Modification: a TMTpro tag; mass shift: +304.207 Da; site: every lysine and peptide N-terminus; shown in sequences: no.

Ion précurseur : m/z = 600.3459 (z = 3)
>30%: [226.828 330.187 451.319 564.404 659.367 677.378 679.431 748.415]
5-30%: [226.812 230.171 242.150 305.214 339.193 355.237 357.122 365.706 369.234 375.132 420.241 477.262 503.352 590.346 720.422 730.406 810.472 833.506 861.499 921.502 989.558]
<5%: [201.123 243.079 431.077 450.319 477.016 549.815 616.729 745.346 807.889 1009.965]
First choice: DGISALQMDIK (0.99)
Modifications: only the fixed ones
Formula: C66[13C]14H137N15[15N]4O24S
Calculated monoisotopic mass: 1798.0156 Da
Mass error: +0.2 ppm
Explained intensity: 71%
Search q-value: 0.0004
Measured neutral mass: 1798.016 Da
Order not shown by the fragments: none
Peak annotations:
b5: 748.42
y1: 451.32
b4-H2O: 659.37
y2: 564.40
y3: 679.43
b4: 677.38
y4: 810.47
b6: 861.50
b1: 420.24
b3: 590.35
b2: 477.26
b5-H2O: 730.41
a5: 720.42
int. LQ: 242.15
whole tag: 305.21
b7: 989.56
y5-NH3: 921.50
a6: 833.51
int. QMD: 375.13
int. IS: 201.12

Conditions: The peptides come from proteins digested with trypsin. Mass spectrometer used: Orbitrap Fusion Lumos.